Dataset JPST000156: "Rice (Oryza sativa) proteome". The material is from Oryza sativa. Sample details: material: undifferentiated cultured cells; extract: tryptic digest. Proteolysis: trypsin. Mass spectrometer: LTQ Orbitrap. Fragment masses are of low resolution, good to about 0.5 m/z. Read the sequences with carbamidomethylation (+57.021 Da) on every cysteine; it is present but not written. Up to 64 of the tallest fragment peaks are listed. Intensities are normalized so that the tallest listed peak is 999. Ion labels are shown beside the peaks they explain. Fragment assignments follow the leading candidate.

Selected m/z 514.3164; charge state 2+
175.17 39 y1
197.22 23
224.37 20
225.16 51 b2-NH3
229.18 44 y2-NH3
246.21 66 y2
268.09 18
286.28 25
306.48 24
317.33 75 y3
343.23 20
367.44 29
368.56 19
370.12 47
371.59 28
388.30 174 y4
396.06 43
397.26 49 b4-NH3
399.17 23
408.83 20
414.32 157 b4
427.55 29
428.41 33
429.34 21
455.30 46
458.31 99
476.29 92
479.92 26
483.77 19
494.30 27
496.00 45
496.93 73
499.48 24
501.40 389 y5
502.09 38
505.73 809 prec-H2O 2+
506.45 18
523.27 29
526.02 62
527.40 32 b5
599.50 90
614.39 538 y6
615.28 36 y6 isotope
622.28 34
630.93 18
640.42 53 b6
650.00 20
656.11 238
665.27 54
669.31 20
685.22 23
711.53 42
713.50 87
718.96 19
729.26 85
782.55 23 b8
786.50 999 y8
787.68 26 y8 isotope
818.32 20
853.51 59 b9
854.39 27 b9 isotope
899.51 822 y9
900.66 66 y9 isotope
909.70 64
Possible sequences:
- KLGDLLAAAR | very high
PTMs: none
Chemical formula: C45H82N14O13
Precursor mass error: -0.3 ppm
Matched intensity: 71%
Cleavages seen: 8 of 9
Neutral mass: 1026.618 Da
Order taken from the database: G3-D4